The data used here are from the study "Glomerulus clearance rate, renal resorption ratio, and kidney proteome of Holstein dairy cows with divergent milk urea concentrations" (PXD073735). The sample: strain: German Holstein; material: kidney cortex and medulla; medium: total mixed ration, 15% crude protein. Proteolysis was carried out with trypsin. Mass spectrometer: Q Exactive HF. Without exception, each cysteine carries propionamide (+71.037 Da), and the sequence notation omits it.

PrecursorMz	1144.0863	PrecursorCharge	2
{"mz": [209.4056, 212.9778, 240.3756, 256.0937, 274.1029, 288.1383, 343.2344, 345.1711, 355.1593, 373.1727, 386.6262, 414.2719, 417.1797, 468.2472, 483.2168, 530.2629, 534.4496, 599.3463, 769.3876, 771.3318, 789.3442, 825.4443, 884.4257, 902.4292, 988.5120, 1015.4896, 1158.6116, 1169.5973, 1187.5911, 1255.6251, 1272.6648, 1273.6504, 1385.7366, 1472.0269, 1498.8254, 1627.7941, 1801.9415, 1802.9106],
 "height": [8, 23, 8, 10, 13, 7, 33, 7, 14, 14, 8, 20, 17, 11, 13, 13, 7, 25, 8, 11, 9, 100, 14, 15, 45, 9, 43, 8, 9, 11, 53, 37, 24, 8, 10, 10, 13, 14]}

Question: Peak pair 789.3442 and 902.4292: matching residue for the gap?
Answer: Observed 113.0850, residue mass 113.0841, matched to leucine or isoleucine (L/I).

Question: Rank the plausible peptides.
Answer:
- DGTVLCELINGLYPEGQAPVK (prob. 0.99)

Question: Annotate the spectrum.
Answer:
825.44 → y8
1272.66 → y12
988.51 → y9
1158.61 → y11
343.23 → y3
599.35 → y6
1385.74 → y13
414.27 → y4
417.18 → internal LCE
902.43 → b8
884.43 → b8-H2O
355.16 → b4-H2O
373.17 → b4
1801.94 → y16
530.26 → internal LCEL
483.22 → internal PEGQA
274.10 → b3
468.25 → b5-H2O
1255.63 → y12-NH3
771.33 → b7-H2O
1498.83 → y14
256.09 → b3-H2O
789.34 → b7
288.14 → internal LC

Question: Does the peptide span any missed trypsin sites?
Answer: None present.

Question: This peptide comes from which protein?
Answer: Transgelin-2 (TAGLN2, Q5E9F5), residues 58 to 78 (other genes whose proteins hold it: 1).

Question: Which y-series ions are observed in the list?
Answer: y3, y4, y6, y8, y9, y11, y12, y13, y14 and y16.

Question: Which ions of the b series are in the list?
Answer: b3, b4, b7 and b8.